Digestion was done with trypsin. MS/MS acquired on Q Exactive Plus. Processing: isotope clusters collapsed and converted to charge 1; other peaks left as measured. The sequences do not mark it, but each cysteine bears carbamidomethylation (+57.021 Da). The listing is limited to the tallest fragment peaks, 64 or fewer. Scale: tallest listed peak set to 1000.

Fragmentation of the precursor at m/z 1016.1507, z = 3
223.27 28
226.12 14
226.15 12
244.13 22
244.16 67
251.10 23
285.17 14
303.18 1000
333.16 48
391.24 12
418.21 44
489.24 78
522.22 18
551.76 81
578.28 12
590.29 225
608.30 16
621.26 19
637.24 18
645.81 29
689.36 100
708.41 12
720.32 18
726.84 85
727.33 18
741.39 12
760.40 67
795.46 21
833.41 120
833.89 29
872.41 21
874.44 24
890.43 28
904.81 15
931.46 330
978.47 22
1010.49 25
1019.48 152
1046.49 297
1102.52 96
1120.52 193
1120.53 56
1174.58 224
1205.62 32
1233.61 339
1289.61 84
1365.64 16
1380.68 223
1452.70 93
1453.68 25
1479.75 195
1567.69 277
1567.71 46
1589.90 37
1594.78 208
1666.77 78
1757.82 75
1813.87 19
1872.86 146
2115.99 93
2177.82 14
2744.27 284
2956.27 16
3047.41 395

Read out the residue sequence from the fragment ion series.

The precursor ion (m/z 1016.1507, charge 3+) has a neutral mass of 3045.430 Da.

y-ion series, C-terminus onward, starting at 19.018 (water plus a proton):
y2 303.18: +284.16 = perhaps Q + R (order unknown)
y3 418.21: +115.03 = D
y4 489.24: +71.03 = A
y5 590.29: +101.05 = T
y6 689.36: +99.07 = V
y7 760.40: +71.04 = A
y8 874.44: +114.04 = N
y9 931.46: +57.02 = G
y10 1046.49: +115.03 = D
y11 1174.58: +128.09 = K
y12 1289.61: +115.03 = D
y14 1567.69: +278.08 = perhaps D + Y, or M + M(+15.99) (order unknown)
y15 1666.77: +99.08 = V
From the last y ion to the whole peptide (MH+): 1379.67 = a gap, left open

Beginning at a proton (1.007), read the b ions from the N-terminus:
b(n) 621.26: +620.25 = a gap, left open
b(n) 720.32: +99.06 = V
b(n) 833.41: +113.09 = L/I
b(n) 890.43: +57.02 = G
b(n) 1019.48: +129.05 = E
b(n) 1120.53: +101.05 = T
b(n) 1233.61: +113.08 = L/I
b(n) 1380.68: +147.07 = F
b(n) 1479.75: +99.07 = V
b(n) 1594.78: +115.03 = D
b(n) 1757.82: +163.04 = Y
b(n) 1872.86: +115.04 = D
b(n) 2115.99: +243.13 = perhaps D + K, or R + S (order unknown)
b(n) 2744.27: +628.28 = a gap, left open
What is left from the last b ion to MH+ less water: 284.16 = perhaps Q + R (order unknown)

Putting the steps together: [gap 620.25]VLGETLFVDYDKDGNAVTAD[gap 284.16]. This is not a full sequence. L = Leu or Ile.

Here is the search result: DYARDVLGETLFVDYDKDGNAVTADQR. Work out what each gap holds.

620.25 Da is DYARD, whose residues add up to 620.255.
284.16 Da is QR, whose residues add up to 284.160.
Peptide mass: 3045.432 Da (calculated).

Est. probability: 0.99
Labelled peaks: 303.18 (y2), 418.21 (y3), 489.24 (y4), 590.29 (y5), 689.36 (y6), 760.40 (y7), 874.44 (y8), 931.46 (y9), 1046.49 (y10), 1174.58 (y11), 1289.61 (y12), 726.84 (y13(2+)), 1567.69 (y14), 1666.77 (y15), 833.89 (y15(2+)), 621.26 (b5), 720.32 (b6), 833.41 (b7), 890.43 (b8), 1019.48 (b9), 1120.53 (b10), 1233.61 (b11), 1380.68 (b12), 1479.75 (b13), 1594.78 (b14), 1757.82 (b15), 1872.86 (b16), 2115.99 (b18), 2744.27 (b25), 285.17 (y2-18), 872.41 (b8-18), 1102.52 (b10-18), 551.76 (b10-18(2+)), 608.30 (b11-18(2+)), 251.10 (a2), 1205.62 (a11), 1010.49 (precursor-17(3+)), 244.13 (DK internal), 522.22 (DYDK internal)